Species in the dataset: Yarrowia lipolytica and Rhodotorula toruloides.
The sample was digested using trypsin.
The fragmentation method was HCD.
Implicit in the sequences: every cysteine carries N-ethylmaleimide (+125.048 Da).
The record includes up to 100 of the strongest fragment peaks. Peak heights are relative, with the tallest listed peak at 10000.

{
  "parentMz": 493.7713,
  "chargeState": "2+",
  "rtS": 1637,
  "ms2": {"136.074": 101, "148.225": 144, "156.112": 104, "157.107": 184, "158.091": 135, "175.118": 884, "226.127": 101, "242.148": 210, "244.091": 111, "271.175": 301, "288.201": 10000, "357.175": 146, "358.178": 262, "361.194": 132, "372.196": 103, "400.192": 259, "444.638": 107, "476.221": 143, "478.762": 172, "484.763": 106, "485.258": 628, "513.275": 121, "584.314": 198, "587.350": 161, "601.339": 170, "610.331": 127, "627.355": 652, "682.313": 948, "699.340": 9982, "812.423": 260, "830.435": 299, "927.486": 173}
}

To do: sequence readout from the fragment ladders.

At charge 2+, a precursor m/z of 493.7713 gives a neutral mass of 985.528 Da.

Reading from the C-terminal end, the y series starts at water plus a proton (19.018):
y1 175.118: +156.100 = R
y2 288.201: +113.083 = L/I
y 587.350: +299.149 = a gap, perhaps L/I + W
y 830.435: +243.085 = a gap, perhaps D + Q, or E + N, or G + W
Subtracting the last y ion from MH+: 156.10 = R

Starting from a proton (1.007), the b series reads from the N-terminus:
b 400.192: +399.185 = an unassigned stretch
b 513.275: +113.083 = L/I
b 584.314: +71.039 = A
b 699.340: +115.026 = D
b 812.423: +113.083 = L/I
Spacing between the final b ion and MH+ minus water: 156.10 = R

Together the steps give R<gap 243.085>LADLR, with each open stretch written as its mass. L stands for leucine or isoleucine, which have the same mass.

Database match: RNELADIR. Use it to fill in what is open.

NE weighs 243.086, for the gap of 243.085.
Its calculated mass is 985.530 Da, and the precursor gives 985.528.

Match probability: 0.99
Explained peaks: 175.12 is y1 | 288.20 is y2 | 587.35 is y5 | 830.44 is y7 | 400.19 is b3 | 513.28 is b4 | 584.31 is b5 | 699.34 is b6 | 812.42 is b7 | 157.11 is y1-H2O | 158.09 is y1-NH3 | 271.18 is y2-NH3 | 682.31 is b6-NH3 | 372.20 is a3 | 484.76 is precursor-H2O(2+) | 485.26 is precursor-NH3(2+) | 244.09 is internal NE | 357.18 is internal NEL